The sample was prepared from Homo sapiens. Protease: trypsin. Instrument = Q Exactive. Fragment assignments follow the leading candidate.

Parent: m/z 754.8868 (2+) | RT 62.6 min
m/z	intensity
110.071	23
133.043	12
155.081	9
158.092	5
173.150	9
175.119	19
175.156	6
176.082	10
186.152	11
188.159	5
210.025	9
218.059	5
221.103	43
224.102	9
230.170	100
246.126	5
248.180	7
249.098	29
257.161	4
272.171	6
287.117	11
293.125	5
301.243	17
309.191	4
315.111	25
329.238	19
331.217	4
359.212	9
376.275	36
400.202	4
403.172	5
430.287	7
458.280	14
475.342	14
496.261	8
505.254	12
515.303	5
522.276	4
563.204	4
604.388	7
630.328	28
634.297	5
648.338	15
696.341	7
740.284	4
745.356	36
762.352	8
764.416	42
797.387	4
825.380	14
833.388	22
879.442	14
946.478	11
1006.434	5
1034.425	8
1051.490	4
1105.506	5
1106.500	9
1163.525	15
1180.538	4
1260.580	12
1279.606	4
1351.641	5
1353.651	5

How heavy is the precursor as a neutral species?
The value is 1507.759 Da, the product of (m/z − 1.00728) and 2.

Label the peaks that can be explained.
- imm. C(cam), 133.043
- tag ion, 230.170
- a1, 301.243
- b1, 329.238
- y1, 376.275
- a2, 430.287
- b2, 458.280
- y2, 475.342
- b3, 515.303
- y3, 604.388
- b4, 630.328
- b5, 745.356
- y4, 764.416
- y5, 879.442
- a7, 1006.434
- b7, 1034.425
- y7, 1051.490
- y8, 1180.538

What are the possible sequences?
  (+229.16)-VEGDN(+0.98)C(+57.02)EVK(+229.16)	high

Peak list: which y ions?
y1, y2, y3, y4, y5, y7 and y8.

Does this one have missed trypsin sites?
None present.